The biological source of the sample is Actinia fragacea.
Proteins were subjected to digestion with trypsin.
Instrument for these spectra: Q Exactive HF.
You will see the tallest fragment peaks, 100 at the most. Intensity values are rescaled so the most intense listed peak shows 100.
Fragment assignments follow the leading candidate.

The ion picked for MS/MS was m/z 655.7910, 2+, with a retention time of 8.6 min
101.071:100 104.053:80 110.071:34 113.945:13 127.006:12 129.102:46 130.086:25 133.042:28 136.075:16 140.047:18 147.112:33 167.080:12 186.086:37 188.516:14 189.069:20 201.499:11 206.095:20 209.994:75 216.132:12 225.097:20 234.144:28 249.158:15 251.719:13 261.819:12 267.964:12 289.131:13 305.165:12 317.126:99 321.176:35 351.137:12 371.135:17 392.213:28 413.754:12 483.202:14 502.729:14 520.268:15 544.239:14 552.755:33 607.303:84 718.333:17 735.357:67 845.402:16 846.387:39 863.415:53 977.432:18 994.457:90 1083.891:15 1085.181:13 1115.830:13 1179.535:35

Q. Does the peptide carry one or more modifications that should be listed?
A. No modifications to list.

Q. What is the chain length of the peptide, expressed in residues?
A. The peptide is 12 residues long.

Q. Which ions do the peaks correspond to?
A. 147.112 y1 +K; 234.144 y2 +S; 321.176 y3 +S; 392.213 y4 +A; 520.268 y5 +Q; 607.303 y6 +S; 735.357 y7 +Q; 863.415 y8 +Q; 994.457 y9 +M; 1179.535 y11 +GQ; 189.069 b2 +MG; 317.126 b3 +Q; 129.102 y1-H2O; 130.086 y1-NH3; 216.132 y2-H2O; 718.333 y7-NH3; 845.402 y8-H2O; 846.387 y8-NH3; 977.432 y9-NH3; 552.755 y10-H2O(2+); 289.131 a3; 186.086 int(GQ); 101.071 imm(Q); 104.053 imm(M)

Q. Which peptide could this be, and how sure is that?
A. MGQMQQSQASSK (very likely, 90%)